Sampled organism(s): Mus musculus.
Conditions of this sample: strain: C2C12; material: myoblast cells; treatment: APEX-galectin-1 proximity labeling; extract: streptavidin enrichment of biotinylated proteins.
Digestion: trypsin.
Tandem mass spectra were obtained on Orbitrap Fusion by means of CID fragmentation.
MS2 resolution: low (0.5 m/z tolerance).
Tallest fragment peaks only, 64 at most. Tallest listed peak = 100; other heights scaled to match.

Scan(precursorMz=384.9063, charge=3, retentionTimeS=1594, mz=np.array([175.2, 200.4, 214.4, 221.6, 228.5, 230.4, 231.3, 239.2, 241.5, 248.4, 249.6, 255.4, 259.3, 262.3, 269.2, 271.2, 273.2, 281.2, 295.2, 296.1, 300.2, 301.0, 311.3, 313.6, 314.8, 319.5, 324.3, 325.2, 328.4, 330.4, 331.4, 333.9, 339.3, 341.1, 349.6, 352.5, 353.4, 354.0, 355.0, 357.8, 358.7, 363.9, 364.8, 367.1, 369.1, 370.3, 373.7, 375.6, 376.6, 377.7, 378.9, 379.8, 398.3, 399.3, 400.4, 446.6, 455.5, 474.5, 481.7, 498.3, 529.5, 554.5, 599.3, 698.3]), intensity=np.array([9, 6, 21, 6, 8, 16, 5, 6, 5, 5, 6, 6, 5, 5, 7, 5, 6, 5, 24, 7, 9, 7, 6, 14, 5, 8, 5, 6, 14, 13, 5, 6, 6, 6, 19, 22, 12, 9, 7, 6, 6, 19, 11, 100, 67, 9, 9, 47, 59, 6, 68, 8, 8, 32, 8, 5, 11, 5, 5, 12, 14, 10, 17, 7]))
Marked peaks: y1 +R (175.2); y2 +S (262.3); y3 +H (399.3); y4 +V (498.3); y5 +T (599.3); y5++ (300.2); y7++ +PV (398.3); b2 +K[TMT6plex]P (455.5); b2++ (228.5); b3 +V (554.5); b4++ +T (328.4); b5-H2O++ (369.1); a1 (330.4); precursor-H2O+++ (378.9); y3 13C (400.4)
Best match: K[TMT6plex]PVTVHSR (strong, 85%)
Formula: C48[13C]4H90N15[15N]O13 | Calculated mass: 1151.6978 Da | Precursor error: -0.6 ppm | Backbone bonds with an ion: 7 of 7 | From protein: Large ribosomal subunit protein eL19 (Rpl19, P84099) | Observed mass: 1151.697 Da